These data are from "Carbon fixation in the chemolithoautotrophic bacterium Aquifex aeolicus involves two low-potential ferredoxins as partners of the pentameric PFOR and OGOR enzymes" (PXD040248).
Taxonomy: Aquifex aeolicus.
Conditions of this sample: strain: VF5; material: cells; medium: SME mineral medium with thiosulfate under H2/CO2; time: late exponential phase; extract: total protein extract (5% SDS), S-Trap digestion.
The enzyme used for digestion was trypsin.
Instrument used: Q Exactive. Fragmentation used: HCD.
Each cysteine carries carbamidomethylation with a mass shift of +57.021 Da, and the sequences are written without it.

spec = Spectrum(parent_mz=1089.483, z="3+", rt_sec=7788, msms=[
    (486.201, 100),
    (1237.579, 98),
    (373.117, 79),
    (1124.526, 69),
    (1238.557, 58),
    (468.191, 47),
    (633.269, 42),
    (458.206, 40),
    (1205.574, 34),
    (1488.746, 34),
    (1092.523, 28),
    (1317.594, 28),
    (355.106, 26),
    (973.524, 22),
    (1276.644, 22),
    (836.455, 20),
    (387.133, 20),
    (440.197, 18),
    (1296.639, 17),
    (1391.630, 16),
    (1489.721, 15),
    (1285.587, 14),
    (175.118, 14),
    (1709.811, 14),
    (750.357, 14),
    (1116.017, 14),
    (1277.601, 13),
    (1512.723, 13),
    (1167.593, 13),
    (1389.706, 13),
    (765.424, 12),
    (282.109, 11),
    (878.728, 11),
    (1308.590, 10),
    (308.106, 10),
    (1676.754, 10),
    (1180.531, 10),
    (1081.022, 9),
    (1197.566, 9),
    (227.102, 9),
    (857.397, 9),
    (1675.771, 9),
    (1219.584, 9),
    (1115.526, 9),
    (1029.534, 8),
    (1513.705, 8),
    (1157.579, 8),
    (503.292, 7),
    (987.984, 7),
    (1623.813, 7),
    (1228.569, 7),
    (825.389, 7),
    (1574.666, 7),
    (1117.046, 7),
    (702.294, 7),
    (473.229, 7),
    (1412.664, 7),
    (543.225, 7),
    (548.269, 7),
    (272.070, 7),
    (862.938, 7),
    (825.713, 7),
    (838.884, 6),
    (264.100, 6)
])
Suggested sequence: [Gln->pyro-Glu]-QCTLFCPEPNTLM[Oxidation]YTDEGHHAYVNTLR (99%)
Modifications: cyclisation to pyroglutamate on the N-terminus and oxidation on M13
Theoretical neutral mass: 3265.4267 Da
Matched intensity: 67%
Bonds covered: 15 of 26
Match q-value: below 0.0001
Protein match: Ferredoxin oxidoreductase 1 subunit ForD (forD1, O67251)
Position in protein: 19-45
Identified fragments: 175.118 (y(1)); 227.102 (int PE); 272.070 (b(2)); 308.106 (int FC); 355.106 (b(3)-H2O); 373.117 (b(3)); 387.133 (int CPE); 458.206 (a(4)); 468.191 (b(4)-H2O); 486.201 (b(4)); 503.292 (y(4)); 633.269 (b(5)); 765.424 (y(6)); 836.455 (y(7)); 973.524 (y(8)); 1092.523 (y(19)-CH4SO++); 1115.526 (y(19)-H2O++); 1116.017 (y(19)-NH3++); 1124.526 (y(19)++); 1167.593 (y(10)); 1180.531 (y(20)-NH3++); 1205.574 (y(21)-CH4SO++); 1228.569 (y(21)-H2O++); 1237.579 (y(21)++); 1285.587 (y(22)-CH4SO++); 1296.639 (y(11)); 1308.590 (y(22)-H2O++); 1317.594 (y(22)++); 1512.723 (y(13)); 1675.771 (y(14))